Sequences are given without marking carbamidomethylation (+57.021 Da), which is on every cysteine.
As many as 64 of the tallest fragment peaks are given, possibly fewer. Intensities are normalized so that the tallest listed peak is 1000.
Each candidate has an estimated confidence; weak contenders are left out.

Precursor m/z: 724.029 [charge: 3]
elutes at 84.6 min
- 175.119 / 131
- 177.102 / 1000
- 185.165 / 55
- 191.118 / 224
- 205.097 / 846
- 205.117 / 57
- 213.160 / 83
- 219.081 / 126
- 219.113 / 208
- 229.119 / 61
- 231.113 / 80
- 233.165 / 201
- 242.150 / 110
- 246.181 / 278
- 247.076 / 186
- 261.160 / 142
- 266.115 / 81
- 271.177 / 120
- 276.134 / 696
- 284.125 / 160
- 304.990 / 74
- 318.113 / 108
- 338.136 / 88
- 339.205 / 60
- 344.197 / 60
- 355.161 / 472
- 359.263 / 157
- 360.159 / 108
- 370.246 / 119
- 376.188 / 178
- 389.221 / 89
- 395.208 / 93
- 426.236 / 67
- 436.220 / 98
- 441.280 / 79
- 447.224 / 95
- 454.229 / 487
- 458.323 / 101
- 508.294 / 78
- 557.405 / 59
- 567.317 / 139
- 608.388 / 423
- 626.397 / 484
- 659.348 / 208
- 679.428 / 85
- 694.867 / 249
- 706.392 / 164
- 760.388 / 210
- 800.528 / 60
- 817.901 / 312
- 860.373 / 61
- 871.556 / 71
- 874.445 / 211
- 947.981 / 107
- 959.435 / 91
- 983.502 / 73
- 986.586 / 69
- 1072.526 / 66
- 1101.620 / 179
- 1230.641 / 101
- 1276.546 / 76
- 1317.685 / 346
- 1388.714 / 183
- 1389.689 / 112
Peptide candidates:
#1 GFAFLDMASEDDADKVVIVK (99%)
Mods: none
Molecular formula: C97H152N22O32S
Monoisotopic mass: 2169.0664 Da
Intensity explained: 62%
Bond coverage: 15 of 19
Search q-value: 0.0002
Measured neutral mass: 2169.065 Da
Fragment matches:
246.181	y(2)
359.263	y(3)
557.405	y(5)
800.528	y(7)
871.556	y(8)
986.586	y(9)
1101.620	y(10)
1230.641	y(11)
1317.685	y(12)
659.348	y(12)^2
1388.714	y(13)
694.867	y(13)^2
760.388	y(14)^2
817.901	y(15)^2
874.445	y(16)^2
947.981	y(17)^2
983.502	y(18)^2
205.097	b(2)
276.134	b(3)
177.102	a(2)
185.165	int(VI-CO)
191.118	int(FA-CO)
213.160	int(VI)
219.081	int(DM-CO)
219.113	int(FA)
229.119	int(LD)
233.165	int(FL-CO)
247.076	int(DM)
261.160	int(FL)
318.113	int(DMA)
360.159	int(LDM)
376.188	int(FLD)
447.224	int(AFLD)

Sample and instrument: Digestion enzyme: trypsin. These are HCD spectra acquired on Q Exactive HF-X.